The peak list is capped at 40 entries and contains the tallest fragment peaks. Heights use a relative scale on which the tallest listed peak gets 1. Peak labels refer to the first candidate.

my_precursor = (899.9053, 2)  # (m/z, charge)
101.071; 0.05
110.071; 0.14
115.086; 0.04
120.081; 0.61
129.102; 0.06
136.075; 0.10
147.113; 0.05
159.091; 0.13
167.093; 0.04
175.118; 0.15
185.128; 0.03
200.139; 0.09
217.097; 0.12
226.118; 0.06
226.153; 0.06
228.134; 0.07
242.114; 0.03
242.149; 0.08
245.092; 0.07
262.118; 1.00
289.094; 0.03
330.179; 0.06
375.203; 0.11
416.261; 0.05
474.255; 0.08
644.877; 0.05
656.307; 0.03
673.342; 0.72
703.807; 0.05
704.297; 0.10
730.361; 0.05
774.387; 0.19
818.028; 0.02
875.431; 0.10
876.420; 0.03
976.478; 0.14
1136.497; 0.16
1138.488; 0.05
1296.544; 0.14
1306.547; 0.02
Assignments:
y1+	175.12
y3+	416.26
y5+	673.34
y6+	774.39
y7+	875.43
y8+	976.48
y9+	1136.50
y10+	1296.54
b2+	262.12
b3+	375.20
y5-NH3+	656.31
y11-H2O++	703.81
y11-NH3++	704.30
b2-NH3+	245.09
NI-CO internal	200.14
NI internal	228.13
IQ internal	242.15
QC[Carbamidomethyl] internal	289.09
imm(Q)	101.07
imm(F)	120.08
Best hit: FNIQC[Carbamidomethyl]C[Carbamidomethyl]TTTPC[Carbamidomethyl]QLR (99%)
Theoretical neutral mass: 1797.7960 Da
Cleavages seen: 10 of 13
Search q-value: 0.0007
Precursor neutral mass: 1797.796 Da
Order not shown by the fragments: F1-N2, P10-C11, Q12-L13

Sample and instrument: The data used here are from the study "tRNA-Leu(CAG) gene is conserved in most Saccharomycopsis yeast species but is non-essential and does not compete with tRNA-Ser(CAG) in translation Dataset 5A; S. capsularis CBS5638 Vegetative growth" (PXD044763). The sample was taken from Saccharomycopsis capsularis. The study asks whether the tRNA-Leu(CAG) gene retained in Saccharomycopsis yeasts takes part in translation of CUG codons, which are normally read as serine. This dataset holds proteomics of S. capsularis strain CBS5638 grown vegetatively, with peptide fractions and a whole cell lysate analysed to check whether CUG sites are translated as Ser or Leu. Sample conditions: strain: CBS5638; material: cells; time: 3 days (vegetative growth); medium: YPD agar. Digestion: trypsin. Spectrometer: Q Exactive. Fragments with a clear isotope pattern were recalculated as singly charged ions.